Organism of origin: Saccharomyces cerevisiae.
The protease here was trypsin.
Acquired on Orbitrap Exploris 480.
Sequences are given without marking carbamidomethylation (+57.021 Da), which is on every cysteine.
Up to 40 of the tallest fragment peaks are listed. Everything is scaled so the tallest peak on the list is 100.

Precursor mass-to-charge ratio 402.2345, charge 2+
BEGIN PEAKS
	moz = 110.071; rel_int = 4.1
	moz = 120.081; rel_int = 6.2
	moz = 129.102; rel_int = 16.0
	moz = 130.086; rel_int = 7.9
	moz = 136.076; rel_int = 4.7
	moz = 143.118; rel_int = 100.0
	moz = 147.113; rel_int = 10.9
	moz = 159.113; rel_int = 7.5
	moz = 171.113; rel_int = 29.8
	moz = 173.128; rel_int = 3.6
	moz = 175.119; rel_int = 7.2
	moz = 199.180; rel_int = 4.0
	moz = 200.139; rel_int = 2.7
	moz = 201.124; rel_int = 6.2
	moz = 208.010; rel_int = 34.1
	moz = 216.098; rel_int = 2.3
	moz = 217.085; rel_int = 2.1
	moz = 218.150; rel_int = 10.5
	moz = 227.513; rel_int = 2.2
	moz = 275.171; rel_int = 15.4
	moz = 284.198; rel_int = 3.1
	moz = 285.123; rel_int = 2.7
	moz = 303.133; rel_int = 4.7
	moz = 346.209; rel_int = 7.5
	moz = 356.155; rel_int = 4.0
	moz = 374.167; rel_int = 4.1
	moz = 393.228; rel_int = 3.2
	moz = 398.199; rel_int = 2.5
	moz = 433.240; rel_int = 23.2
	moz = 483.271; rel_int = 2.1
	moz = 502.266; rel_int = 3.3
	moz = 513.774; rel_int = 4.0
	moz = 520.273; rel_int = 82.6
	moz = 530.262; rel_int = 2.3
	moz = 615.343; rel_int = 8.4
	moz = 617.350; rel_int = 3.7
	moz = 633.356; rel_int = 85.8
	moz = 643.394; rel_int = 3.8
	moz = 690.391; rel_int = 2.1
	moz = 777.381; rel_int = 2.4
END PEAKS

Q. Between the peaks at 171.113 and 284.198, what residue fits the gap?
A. The gap equals 113.085 and corresponds to leucine or isoleucine (L/I), which has a residue mass of 113.084.

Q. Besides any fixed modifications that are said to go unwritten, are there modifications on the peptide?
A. No, none.

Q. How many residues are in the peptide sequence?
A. 9 residues in total.

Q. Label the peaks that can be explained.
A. y1 +K = 147.113, y2 +A = 218.150, y3 +G = 275.171, y4 +A = 346.209, y5 +S = 433.240, y6 +S = 520.273, y7 +L = 633.356, b2 +GL = 171.113, b3 +L = 284.198, y1-H2O = 129.102, y1-NH3 = 130.086, y2-H2O = 200.139, y2-NH3 = 201.124, y6-H2O = 502.266, y7-H2O = 615.343, a2 = 143.118, prec-H2O(2+) = 393.228, internal SAG = 216.098

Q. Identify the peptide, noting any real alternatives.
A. GLLSSAGAK
ID confidence: confident, 99%
Alternatives: none in contention

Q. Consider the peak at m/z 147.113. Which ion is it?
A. The identity of the m/z 147.113 peak is y1: the last residue (K), charge 1+.

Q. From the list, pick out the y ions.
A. y1, y2, y3, y4, y5, y6 and y7.

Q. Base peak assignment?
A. At m/z 143.118 the ion is a2, which denotes the first 2 residues (GL), charge 1+, minus CO.